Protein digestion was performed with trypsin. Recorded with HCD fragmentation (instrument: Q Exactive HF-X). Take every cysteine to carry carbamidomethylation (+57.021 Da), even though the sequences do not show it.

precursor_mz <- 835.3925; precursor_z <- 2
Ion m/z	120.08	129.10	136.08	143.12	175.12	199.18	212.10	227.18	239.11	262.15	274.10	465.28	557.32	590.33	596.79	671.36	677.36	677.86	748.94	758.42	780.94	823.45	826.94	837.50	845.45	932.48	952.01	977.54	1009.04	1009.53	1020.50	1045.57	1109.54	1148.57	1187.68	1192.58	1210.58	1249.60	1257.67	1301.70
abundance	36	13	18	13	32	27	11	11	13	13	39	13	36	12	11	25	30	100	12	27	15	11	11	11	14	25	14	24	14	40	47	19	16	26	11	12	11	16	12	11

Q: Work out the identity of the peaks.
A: 175.12 = y1 +R | 557.32 = y4 +PVW | 671.36 = y5 +N | 1020.50 = y7 +WY | 1148.57 = y8 +Q | 1249.60 = y9 +T | 274.10 = b3 +TGD | 120.08 = imm F | 136.08 = imm Y

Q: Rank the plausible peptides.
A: TGDFTQWYNPVWR
Match confidence: near certain, 99%

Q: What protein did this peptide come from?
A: asparagine synthase (glutamine-hydrolyzing) (AS-B, D7FL91), residues 186 to 198.

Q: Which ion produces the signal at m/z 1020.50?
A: The signal at m/z 1020.50 is annotated y7: the last 7 residues (WYNPVWR), charge 1+.

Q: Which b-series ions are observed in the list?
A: b3.

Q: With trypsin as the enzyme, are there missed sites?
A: It has none.